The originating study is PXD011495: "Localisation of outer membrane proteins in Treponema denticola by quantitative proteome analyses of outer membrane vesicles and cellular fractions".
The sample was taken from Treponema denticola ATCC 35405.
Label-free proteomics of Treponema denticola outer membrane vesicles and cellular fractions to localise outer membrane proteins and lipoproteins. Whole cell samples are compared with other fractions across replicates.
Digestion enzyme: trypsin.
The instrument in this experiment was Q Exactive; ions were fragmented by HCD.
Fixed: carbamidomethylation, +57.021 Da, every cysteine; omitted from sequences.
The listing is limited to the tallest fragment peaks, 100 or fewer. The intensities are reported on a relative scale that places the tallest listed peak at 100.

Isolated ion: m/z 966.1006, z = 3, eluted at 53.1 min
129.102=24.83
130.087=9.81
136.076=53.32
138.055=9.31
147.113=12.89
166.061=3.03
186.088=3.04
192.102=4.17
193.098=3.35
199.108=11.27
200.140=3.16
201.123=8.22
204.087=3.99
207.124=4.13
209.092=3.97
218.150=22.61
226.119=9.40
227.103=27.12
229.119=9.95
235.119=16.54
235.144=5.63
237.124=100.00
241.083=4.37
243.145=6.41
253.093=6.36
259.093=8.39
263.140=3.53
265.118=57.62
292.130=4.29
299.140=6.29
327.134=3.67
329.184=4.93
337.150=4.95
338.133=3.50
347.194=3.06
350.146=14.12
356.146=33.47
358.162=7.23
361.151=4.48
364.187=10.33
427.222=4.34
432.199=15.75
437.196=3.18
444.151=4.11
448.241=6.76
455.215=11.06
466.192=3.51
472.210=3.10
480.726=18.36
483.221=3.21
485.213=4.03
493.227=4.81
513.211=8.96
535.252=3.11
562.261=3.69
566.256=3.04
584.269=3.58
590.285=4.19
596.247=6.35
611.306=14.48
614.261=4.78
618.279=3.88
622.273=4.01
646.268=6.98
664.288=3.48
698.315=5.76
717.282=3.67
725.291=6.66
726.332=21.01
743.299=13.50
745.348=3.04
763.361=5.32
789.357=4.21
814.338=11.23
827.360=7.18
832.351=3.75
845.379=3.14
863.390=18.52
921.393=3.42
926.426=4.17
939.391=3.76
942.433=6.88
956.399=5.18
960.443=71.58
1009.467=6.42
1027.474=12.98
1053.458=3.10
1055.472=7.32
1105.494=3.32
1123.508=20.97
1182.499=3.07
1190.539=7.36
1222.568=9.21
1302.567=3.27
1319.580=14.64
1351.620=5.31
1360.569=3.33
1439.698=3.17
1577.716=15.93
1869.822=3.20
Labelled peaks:
m/z 147.113: y(1)
m/z 218.150: y(2)
m/z 347.194: y(3)
m/z 448.241: y(4)
m/z 611.306: y(5)
m/z 726.332: y(6)
m/z 863.390: y(7)
m/z 432.199: y(7)^2
m/z 960.443: y(8)
m/z 480.726: y(8)^2
m/z 1123.508: y(9)
m/z 562.261: y(9)^2
m/z 1222.568: y(10)
m/z 1351.620: y(11)
m/z 1577.716: y(13)
m/z 789.357: y(13)^2
m/z 1869.822: y(15)
m/z 265.118: b(2)
m/z 364.187: b(3)
m/z 493.227: b(4)
m/z 622.273: b(5)
m/z 1027.474: b(8)
m/z 1190.539: b(9)
m/z 1319.580: b(10)
m/z 129.102: y(1)-H2O
m/z 130.087: y(1)-NH3
m/z 200.140: y(2)-H2O
m/z 201.123: y(2)-NH3
m/z 329.184: y(3)-H2O
m/z 845.379: y(7)-H2O
m/z 942.433: y(8)-H2O
m/z 472.210: y(8)-NH3^2
m/z 1105.494: y(9)-H2O
m/z 1009.467: b(8)-H2O
m/z 237.124: a(2)
m/z 199.108: internal EP-CO
m/z 207.124: internal PH-CO
m/z 209.092: internal EP-H2O
m/z 227.103: internal EP
m/z 229.119: internal VE
m/z 235.119: internal PH
m/z 235.144: internal YV-CO
m/z 241.083: internal EE-H2O
m/z 243.145: internal NK
m/z 253.093: internal HD
m/z 259.093: internal EE
m/z 263.140: internal YV
m/z 299.140: internal YY-CO
m/z 327.134: internal YY
m/z 338.133: internal EPE-H2O
m/z 350.146: internal PHD
m/z 356.146: internal EPE
m/z 358.162: internal VEE
m/z 455.215: internal PEEV
m/z 513.211: internal YPHD
m/z 535.252: internal ENKY
m/z 584.269: internal KYYE
m/z 614.261: internal PHDYT
m/z 618.279: internal PEEVY
m/z 743.299: internal PHDYTE
m/z 136.076: imm(Y)
First choice: TYVEENKYYEPEEVYPHDYTEAK
Confidence: 99%
Competing matches: n/a
Mods: none
Formula: C132H182N28O46
Calculated monoisotopic mass: 2895.2763 Da
Intensity explained: 82%
Bond coverage: 18 of 22
From protein: GGDEF domain protein (TDE_1456, Q73MQ2)
Organism: Treponema denticola
Stretches of unproven order: T1-Y2, N6-Y8, P11-E12